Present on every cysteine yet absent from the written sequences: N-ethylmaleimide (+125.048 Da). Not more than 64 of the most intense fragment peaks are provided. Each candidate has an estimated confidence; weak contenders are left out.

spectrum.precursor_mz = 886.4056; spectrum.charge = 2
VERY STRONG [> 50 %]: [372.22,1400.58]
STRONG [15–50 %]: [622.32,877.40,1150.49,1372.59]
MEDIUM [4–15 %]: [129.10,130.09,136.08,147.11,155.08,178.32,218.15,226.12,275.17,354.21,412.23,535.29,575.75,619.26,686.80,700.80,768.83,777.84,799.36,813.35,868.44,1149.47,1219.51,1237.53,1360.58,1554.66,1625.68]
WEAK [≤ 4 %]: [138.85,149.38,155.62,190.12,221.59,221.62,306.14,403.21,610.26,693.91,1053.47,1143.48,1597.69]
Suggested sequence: PGTRPNPCSDSYPGAK
Certainty: 99%
Lower-ranked matches: -
Formula: C75H114N22O26S
Bond coverage: 9 of 15
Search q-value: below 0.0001
Precursor neutral mass: 1770.797 Da
Assigned peaks: 147.11 y1, 218.15 y2, 275.17 y3, 372.22 y4, 535.29 y5, 622.32 y6, 1149.47 y10, 1360.58 y12, 155.08 b2, 412.23 b4, 1150.49 b10, 575.75 b10++, 1237.53 b11, 619.26 b11++, 1400.58 b12, 700.80 b12++, 1554.66 b14, 777.84 b14++, 1625.68 b15, 813.35 b15++, 129.10 y1-H2O, 130.09 y1-NH3, 354.21 y4-H2O, 1219.51 b11-H2O, 610.26 b11-H2O++, 768.83 b14-H2O++, 1372.59 a12, 877.40 parent-H2O++, 226.12 internal PGA, 136.08 imm(Y)

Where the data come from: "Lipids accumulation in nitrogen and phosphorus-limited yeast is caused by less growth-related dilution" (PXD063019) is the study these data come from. Species in the dataset: Yarrowia lipolytica and Rhodotorula toruloides. Proteins were subjected to digestion with trypsin. These are HCD spectra.